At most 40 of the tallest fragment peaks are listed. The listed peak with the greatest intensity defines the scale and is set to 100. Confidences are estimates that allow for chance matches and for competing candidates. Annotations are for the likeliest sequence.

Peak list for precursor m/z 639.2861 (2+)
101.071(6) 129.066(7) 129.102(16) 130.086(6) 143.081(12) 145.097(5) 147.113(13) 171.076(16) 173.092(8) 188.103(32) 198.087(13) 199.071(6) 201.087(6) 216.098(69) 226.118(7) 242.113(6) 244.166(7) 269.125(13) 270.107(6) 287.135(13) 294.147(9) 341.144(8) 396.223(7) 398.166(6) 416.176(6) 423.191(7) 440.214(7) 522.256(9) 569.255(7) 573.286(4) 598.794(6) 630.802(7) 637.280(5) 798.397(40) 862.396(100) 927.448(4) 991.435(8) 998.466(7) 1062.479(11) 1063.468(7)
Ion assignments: y1 = 147.113; y2 = 294.147; y3 = 423.191; y4 = 522.256; y5 = 637.280; y7 = 862.396; y8 = 991.435; y9 = 1062.479; b2 = 216.098; b3 = 287.135; b4 = 416.176; y1-H2O = 129.102; y1-NH3 = 130.086; y5-CH4SO = 573.286; y7-CH4SO = 798.397; b2-H2O = 198.087; b2-NH3 = 199.071; b3-H2O = 269.125; b3-NH3 = 270.107; b4-H2O = 398.166; a2 = 188.103; TA-CO internal = 145.097; TA internal = 173.092; AE internal = 201.087; PQ internal = 226.118; PQD internal = 341.144; PQDV internal = 440.214; PQDVE internal = 569.255; Q immonium = 101.071
Candidate: NTAEPQDVEM[Oxidation]K
Certainty: confident, 99%
Alternative assignments: -
PTMs: oxidation on M10 | Precursor error: -2.3 ppm | Share of listed intensity explained: 84% | Backbone bonds with an ion: 8 of 10 | Protein match: 26S proteasome non-ATPase regulatory subunit 3 (psmd3, Q6NYV1) | Residues: 16-26 | Neutral mass: 1276.558 Da | Order taken from the database: N1-T2, P5-Q6

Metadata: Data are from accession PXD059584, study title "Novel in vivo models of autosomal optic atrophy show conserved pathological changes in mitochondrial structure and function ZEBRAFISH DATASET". Source organism: Danio rerio. Recorded for this sample: material: larval heads. Peptides were generated by digestion with trypsin. MS/MS acquired on Q Exactive. The software merged each recognised isotope cluster into one peak at charge 1.